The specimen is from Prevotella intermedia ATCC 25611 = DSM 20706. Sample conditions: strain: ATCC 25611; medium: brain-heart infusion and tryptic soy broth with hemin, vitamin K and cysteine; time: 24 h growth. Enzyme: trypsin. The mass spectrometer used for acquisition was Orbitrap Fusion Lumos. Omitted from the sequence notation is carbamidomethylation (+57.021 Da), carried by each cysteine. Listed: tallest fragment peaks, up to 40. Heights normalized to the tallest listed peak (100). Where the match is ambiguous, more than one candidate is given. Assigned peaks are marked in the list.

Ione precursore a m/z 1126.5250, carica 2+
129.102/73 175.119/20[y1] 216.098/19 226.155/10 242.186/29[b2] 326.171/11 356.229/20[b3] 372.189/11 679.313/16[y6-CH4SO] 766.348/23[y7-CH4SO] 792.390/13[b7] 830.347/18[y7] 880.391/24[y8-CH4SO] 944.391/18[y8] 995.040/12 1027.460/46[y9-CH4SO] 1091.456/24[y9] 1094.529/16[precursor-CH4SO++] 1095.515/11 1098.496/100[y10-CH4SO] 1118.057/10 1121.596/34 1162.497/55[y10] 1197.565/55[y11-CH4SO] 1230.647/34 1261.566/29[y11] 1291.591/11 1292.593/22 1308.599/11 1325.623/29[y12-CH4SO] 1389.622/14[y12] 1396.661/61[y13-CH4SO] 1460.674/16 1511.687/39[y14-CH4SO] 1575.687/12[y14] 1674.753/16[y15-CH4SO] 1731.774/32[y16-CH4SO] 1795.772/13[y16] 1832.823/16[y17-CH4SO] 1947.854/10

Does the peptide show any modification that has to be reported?
Yes. Present: oxidation on M18.

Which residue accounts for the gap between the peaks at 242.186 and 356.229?
They sit 114.043 apart, and that matches asparagine (N) (residue mass 114.043).

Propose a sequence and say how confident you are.
LKNTGYDAQVAFNSGNSM(ox)YR
Conf.: 0.99

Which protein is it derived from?
SPOR domain-containing protein (PIOMA14_I_0526, A0A0S3UHU6), residues 129 to 148; number of other genes with the same peptide: 6.

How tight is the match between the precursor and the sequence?
From the calculated m/z, 1126.5237, an error of +1.2 ppm follows.

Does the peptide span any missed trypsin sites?
Total missed: 1 (after K2).

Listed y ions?
y1, y7, y8, y9, y10, y11, y12, y14 and y16.